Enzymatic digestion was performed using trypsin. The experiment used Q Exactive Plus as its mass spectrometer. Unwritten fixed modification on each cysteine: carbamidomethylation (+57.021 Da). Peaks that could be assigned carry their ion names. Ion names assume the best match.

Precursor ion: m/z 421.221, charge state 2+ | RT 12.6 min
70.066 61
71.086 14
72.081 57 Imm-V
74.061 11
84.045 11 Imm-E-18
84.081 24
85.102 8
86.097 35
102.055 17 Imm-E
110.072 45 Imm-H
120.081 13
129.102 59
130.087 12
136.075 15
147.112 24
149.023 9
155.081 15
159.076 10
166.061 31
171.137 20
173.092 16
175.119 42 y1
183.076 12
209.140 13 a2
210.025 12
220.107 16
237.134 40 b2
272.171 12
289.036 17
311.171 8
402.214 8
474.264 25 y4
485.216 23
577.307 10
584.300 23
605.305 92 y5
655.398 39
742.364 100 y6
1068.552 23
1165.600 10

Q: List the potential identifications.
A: VHMEVAR, 0.95

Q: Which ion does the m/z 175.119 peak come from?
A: The peak at m/z 175.119 is assigned to y1, which represents the last residue (R), charge 1+.